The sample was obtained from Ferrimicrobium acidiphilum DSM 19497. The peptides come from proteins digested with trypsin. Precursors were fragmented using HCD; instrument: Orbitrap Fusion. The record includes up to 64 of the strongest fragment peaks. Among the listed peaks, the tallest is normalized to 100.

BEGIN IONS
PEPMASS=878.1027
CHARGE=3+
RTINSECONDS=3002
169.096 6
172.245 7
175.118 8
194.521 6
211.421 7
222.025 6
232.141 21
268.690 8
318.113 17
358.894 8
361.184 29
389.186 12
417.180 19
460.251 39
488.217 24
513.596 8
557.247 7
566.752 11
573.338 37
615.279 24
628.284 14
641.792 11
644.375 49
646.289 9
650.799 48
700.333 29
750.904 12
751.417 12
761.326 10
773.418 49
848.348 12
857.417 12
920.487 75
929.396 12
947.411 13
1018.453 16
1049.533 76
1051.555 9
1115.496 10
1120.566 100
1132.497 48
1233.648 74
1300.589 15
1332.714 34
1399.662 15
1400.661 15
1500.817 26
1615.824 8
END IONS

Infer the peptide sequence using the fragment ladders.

The precursor is at m/z 878.1027, its charge is 3+, and its neutral mass is 2631.286 Da.

From a start of water plus a proton (19.018), the y ions read from the C-terminal end:
y1 175.118: +156.100 = R
y2 232.141: +57.023 = G
y3 361.184: +129.043 = E
y4 460.251: +99.067 = V
y5 573.338: +113.087 = L/I
y6 644.375: +71.037 = A
y7 773.418: +129.043 = E
y8 920.487: +147.069 = F
y9 1049.533: +129.046 = E
y10 1120.566: +71.033 = A
y11 1233.648: +113.082 = L/I
y12 1332.714: +99.066 = V
y14 1500.817: +168.103 = a gap that may be A + P (this step gives no order)
Subtract the last y ion from the whole peptide (MH+): 1131.48 = an unassigned stretch

Here is the b series, read from the N-terminus and starting from a proton (1.007):
b? 318.113: +317.106 = a gap that may be M + W (this step gives no order)
b? 417.180: +99.067 = V
b? 488.217: +71.037 = A
b? 646.289: +158.072 = a gap that may be A + S, or G + T (this step gives no order)
b? 848.348: +202.059 = a gap that may be A + M, or D + S (this step gives no order)
b? 947.411: +99.063 = V
b? 1018.453: +71.042 = A
b? 1132.497: +114.044 = N
b? 1300.589: +168.092 = a gap that may be A + P (this step gives no order)
b? 1399.662: +99.073 = V

Sequence with mass gaps: (317.106 Da)VA(158.072 Da)(202.059 Da)VAN(168.092 Da)VLAEFEALVEGR. Read L as L or I.

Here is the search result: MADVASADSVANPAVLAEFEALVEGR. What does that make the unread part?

317.106 = MAD (calculated 317.105)
158.072 = SA (calculated 158.069)
202.059 = DS (calculated 202.059)
168.092 = PA (calculated 168.090)
Its calculated mass is 2631.285 Da, and the precursor gives 2631.286.

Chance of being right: 99%
Matched peaks: PA internal (169.10); y1 (175.12); y2 (232.14); b3 (318.11); y3 (361.18); a4 (389.19); b4 (417.18); y4 (460.25); b5 (488.22); y5 (573.34); b7-H2O (628.28); y6 (644.38); b7 (646.29); y14²⁺ (750.90); y7 (773.42); b9 (848.35); y8 (920.49); b10 (947.41); b11 (1018.45); y9 (1049.53); y10 (1120.57); b12 (1132.50); y11 (1233.65); b14 (1300.59); y12 (1332.71); b15 (1399.66); b15 iso1 (1400.66); y14 (1500.82)